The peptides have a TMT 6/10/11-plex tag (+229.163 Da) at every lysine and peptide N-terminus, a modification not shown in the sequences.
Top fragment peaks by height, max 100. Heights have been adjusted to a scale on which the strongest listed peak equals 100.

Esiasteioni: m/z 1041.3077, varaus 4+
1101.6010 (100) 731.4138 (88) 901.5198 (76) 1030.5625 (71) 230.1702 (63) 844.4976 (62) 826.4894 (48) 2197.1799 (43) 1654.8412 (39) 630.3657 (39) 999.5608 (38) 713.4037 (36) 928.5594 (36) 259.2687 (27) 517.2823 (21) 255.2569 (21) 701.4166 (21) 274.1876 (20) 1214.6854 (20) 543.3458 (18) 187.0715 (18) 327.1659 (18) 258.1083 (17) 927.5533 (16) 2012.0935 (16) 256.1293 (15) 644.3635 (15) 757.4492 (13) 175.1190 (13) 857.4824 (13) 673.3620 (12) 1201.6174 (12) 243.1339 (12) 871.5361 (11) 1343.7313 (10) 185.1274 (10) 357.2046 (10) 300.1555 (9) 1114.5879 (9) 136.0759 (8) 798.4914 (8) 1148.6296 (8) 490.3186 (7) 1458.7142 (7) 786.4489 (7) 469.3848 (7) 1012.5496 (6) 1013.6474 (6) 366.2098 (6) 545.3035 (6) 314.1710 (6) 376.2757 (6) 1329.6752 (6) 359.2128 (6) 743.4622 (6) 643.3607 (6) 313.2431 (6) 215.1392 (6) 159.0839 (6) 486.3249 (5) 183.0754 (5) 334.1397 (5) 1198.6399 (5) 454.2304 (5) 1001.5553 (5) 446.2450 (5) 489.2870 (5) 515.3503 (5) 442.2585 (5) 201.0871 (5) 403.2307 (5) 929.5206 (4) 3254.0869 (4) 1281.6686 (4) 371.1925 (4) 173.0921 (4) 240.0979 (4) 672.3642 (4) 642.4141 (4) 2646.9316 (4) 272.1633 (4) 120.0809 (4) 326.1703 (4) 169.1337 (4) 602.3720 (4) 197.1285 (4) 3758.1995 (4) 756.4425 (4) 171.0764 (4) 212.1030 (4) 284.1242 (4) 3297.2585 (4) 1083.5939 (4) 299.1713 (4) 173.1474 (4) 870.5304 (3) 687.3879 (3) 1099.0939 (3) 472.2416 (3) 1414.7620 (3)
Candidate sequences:
- ESALTIGEALEATSYTVGQKPVEQSDAAAIQAAEVR (high)
Modifications: only the fixed ones
Formula: C174[13C]8H299N45[15N]2O63
Theoretical neutral mass: 4161.1847 Da
Precursor error: +4.1 ppm
Explained intensity: 75%
Cleavages seen: 28 of 35
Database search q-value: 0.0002
From protein: SMP domain-containing protein (KIW84_065611, A0A9D4WDI4)
Organism: Pisum sativum
Stretches of unproven order: T13-T16, G18-Q19, P21-V22
Ions assigned:
mz,ion
175.12,y1
274.19,y2
403.23,y3
545.30,y5
673.36,y6
786.45,y7
857.48,y8
999.56,y10
1114.59,y11
1201.62,y12
1329.68,y13
1458.71,y14
1654.84,y16
2012.09,y17
2197.18,y19
1099.09,y19 2+
1148.63,y20 2+
359.21,b1
446.25,b2
517.28,b3
630.37,b4
731.41,b5
844.50,b6
901.52,b7
1030.56,b8
1101.60,b9
1214.69,b10
1343.73,b11
1414.76,b12
713.40,b5-H2O
826.49,b6-H2O
1012.55,b8-H2O
1083.59,b9-H2O
489.29,a3
602.37,a4
169.13,PV-CO internal
173.09,AT internal
183.08,EA-H2O internal
185.13,AL internal
187.07,GE internal
197.13,PV internal
201.09,EA internal
215.14,LT internal
240.10,EQ-H2O internal
243.13,LE internal
258.11,EQ internal
272.16,SAL internal
300.16,IGE internal
314.17,EAL internal
326.17,PVE internal
371.19,IGEA internal
454.23,PVEQ internal
486.32,QK internal
543.35,GQK internal
642.41,VGQK internal
136.08,imm. Y
230.17,whole tag

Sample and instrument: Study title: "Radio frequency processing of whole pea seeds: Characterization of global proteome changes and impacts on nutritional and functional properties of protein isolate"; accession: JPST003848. In terms of species, the sample is from Lathyrus oleraceus subsp. oleraceus. Conditions of this sample: material: seed protein isolate. For digestion, trypsin was used. The experiment used Q Exactive as its mass spectrometer.